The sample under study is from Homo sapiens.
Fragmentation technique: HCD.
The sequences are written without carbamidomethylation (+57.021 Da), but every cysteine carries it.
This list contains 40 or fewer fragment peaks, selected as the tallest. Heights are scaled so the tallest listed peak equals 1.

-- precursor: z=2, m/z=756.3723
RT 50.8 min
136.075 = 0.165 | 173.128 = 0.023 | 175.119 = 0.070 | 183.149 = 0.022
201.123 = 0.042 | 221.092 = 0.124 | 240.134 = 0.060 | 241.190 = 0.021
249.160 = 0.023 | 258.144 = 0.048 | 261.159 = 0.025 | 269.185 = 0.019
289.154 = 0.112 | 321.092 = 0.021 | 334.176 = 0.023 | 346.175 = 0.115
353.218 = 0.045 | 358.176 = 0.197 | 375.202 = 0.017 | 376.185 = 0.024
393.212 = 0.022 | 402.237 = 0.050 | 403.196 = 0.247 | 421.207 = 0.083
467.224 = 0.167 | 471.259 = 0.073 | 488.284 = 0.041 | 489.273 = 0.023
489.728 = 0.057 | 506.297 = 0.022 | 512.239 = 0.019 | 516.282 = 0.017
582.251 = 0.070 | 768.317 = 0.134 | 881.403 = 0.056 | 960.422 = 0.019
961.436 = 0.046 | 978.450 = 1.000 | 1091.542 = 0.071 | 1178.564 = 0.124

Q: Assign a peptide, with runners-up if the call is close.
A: YGLSLPLGEDYER
Reliability: confident, 99%
Also possible: n/a

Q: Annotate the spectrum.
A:
| m/z | ion |
|---|---|
| 978.450 | y8 |
| 403.196 | b4-H2O |
| 467.224 | y3 |
| 136.075 | imm. Y |
| 768.317 | y6 |
| 221.092 | b2 |
| 1178.564 | y10 |
| 421.207 | b4 |
| 1091.542 | y9 |
| 175.119 | y1 |
| 582.251 | y4 |
| 240.134 | internal-GLS-H2O |
| 489.728 | y8++ |
| 881.403 | y7 |
| 258.144 | internal-GLS |
| 201.123 | internal-LS |
| 334.176 | b3 |
| 173.128 | internal-LS-CO |
| 393.212 | a4 |
| 516.282 | b5-H2O |

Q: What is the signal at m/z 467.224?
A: The signal at m/z 467.224 corresponds to y3, namely the last 3 residues (YER), charge 1+.

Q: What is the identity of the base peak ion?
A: The ion observed at m/z 978.450 is y8. It represents the last 8 residues (PLGEDYER), charge 1+.